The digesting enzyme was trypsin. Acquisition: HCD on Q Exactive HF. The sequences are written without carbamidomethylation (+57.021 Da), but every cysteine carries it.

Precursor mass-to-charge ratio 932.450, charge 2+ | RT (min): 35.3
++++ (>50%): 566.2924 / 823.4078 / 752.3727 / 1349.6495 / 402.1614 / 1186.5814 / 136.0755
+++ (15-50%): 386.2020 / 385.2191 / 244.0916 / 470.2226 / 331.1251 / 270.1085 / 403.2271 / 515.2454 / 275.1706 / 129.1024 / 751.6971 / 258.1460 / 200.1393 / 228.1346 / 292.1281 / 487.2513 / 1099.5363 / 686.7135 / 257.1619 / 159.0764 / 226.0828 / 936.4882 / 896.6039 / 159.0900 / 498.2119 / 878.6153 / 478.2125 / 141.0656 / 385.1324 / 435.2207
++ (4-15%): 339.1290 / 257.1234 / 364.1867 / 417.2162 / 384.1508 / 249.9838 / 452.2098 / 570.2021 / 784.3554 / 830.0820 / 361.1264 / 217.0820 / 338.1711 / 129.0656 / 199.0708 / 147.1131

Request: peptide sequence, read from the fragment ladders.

Precursor record: m/z 932.450 | charge 2+ | neutral mass 1862.885 Da.

y series, read from the C-terminus, beginning at water plus a proton (19.018):
y1 147.1131: +128.0953 = K
y2 275.1706: +128.0575 = Q
y3 403.2271: +128.0565 = Q
y4 566.2924: +163.0653 = Y
y5 752.3727: +186.0803 = W
y6 823.4078: +71.0351 = A
y7 936.4882: +113.0804 = L/I
y9 1186.5814: +250.0932 = a gap, perhaps S + Y
y10 1349.6495: +163.0681 = Y
Between the last y ion and the whole peptide (MH+): 514.24 = unidentified residues

Take a proton (1.007) as the start and read the b series from the N-terminus:
b2 159.0764: +158.0691 = a gap, perhaps A + S, or G + T
b4 402.1614: +243.0850 = a gap, perhaps D + Q, or E + N, or G + W
b5 515.2454: +113.0840 = L/I

That gives [158.0691 Da][243.0850 Da]LY[250.0932 Da]LAWYQQK; these steps do not settle the rest. I and L are not distinguished.

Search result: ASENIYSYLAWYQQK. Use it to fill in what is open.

158.0691: AS, 158.069 by calculation
243.0850: EN, 243.086 by calculation
250.0932: SY, 250.095 by calculation
Whole peptide: calculated 1862.884 Da, measured 1862.885.

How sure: 0.99
Assigned peaks: {"y1 +K": 147.1131, "y2 +Q": 275.1706, "y3 +Q": 403.2271, "y4 +Y": 566.2924, "y5 +W": 752.3727, "y6 +A": 823.4078, "y7 +L": 936.4882, "y9 +SY": 1186.5814, "y10 +Y": 1349.6495, "b2 +AS": 159.0764, "b4 +EN": 402.1614, "b5 +I": 515.2454, "y1-H2O": 129.1024, "y2-H2O": 257.1619, "y2-NH3": 258.1460, "y3-H2O": 385.2191, "y3-NH3": 386.2020, "b2-H2O": 141.0656, "b3-H2O": 270.1085, "b4-H2O": 384.1508, "b4-NH3": 385.1324, "b5-NH3": 498.2119, "a5": 487.2513, "int(SE-H2O)": 199.0708, "int(NI-CO)": 200.1393, "int(SE)": 217.0820, "int(EN-H2O)": 226.0828, "int(NI)": 228.1346, "int(EN)": 244.0916, "int(QQ)": 257.1234, "int(YQ)": 292.1281, "int(SEN)": 331.1251, "int(IYS)": 364.1867, "int(SYLA)": 435.2207, "Y immonium": 136.0755, "W immonium": 159.0900}